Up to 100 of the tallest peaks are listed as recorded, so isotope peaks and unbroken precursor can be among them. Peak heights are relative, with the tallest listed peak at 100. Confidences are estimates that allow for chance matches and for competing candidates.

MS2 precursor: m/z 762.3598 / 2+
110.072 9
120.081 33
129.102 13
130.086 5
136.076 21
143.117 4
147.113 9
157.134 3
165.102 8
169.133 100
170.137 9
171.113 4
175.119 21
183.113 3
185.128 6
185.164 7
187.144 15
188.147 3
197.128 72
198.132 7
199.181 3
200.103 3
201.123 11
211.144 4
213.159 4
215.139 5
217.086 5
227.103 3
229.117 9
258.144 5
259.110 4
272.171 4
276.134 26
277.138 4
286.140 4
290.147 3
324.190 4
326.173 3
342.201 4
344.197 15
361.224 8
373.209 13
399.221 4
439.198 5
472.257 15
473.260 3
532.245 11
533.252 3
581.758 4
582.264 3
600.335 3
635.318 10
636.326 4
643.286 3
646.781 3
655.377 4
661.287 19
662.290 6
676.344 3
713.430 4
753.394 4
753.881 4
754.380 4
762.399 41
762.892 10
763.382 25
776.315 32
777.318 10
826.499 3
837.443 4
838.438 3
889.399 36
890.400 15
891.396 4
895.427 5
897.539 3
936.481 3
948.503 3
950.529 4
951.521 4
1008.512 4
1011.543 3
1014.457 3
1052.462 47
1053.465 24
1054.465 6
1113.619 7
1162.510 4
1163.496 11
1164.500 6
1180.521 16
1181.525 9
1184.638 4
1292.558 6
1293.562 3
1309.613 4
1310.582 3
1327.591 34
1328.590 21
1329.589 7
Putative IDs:
1. [+26.0157]-AVFQYIDENQDR - 0.85
Modified residues: an acetaldehyde adduct on the N-terminus; Calculated monoisotopic mass: 1522.7052 Da; Intensity explained: 67%; Neutral mass: 1522.705 Da; Residues whose order the peaks leave open: A1-V2, N9-Q10
Peak labels:
169.133 → a2
197.128 → b2
1052.462 → y8
889.399 → y7
1327.591 → y10
120.081 → Imm-F
776.315 → y6
276.134 → int FQ
1053.465 → y8 isotope
1328.590 → y10 isotope
175.119 → y1
136.076 → Imm-Y
661.287 → y5
1180.521 → y9
472.257 → b4
344.197 → b3
890.400 → y7 isotope
1163.496 → y9-NH3
532.245 → y4
201.123 → int ID-CO
635.318 → b5
777.318 → y6 isotope
229.117 → int ID
1181.525 → y9 isotope
170.137 → a2 isotope
1329.589 → y10 2nd isotope
198.132 → b2 isotope
662.290 → y5 isotope
1054.465 → y8 2nd isotope
1164.500 → y9-NH3 isotope
439.198 → int FQY
581.758 → y9-H2O 2+
636.326 → b5 isotope
891.396 → y7 2nd isotope
1162.510 → y9-H2O
277.138 → int FQ isotope
473.260 → b4 isotope
290.147 → y2
582.264 → y9-H2O 2+ isotope
533.252 → y4 isotope

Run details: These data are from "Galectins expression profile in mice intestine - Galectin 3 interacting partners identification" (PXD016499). Organism of origin: Mus musculus. Conditions of this sample: strain: C57BL/6; material: jejunum enterocytes. Proteolysis was carried out with trypsin. Fragmentation used: HCD.